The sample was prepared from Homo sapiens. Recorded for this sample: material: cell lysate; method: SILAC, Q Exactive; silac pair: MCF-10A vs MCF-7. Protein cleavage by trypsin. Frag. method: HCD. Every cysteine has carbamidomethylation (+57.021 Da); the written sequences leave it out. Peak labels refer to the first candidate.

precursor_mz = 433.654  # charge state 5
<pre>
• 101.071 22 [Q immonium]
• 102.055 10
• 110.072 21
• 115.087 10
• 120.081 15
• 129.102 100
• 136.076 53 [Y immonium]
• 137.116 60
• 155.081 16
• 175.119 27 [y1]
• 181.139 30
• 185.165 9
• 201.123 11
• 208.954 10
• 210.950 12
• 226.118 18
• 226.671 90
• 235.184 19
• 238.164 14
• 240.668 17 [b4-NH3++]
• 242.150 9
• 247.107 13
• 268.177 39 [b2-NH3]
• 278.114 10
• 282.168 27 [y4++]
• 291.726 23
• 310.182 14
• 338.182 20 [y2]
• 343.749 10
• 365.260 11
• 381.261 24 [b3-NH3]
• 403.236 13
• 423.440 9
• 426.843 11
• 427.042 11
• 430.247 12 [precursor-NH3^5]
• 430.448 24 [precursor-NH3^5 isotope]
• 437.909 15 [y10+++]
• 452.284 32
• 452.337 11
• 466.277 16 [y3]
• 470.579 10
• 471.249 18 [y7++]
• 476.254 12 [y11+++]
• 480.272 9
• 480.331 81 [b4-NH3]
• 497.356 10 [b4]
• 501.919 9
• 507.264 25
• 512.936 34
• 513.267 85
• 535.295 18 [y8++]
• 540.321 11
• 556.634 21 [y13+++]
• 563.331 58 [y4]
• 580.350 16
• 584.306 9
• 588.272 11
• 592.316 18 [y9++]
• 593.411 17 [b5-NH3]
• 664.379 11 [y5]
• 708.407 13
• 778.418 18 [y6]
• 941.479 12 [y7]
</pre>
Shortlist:
1) KRLVIQDKNKYNTPKYR	0.99
Modifications: none
Formula: C97H162N30O26
Monoisotopic mass: 2163.2277 Da
Explained intensity: 41%
Cleavages seen: 12 of 16
Residues the ladder does not order: K1-V4, I5-Q6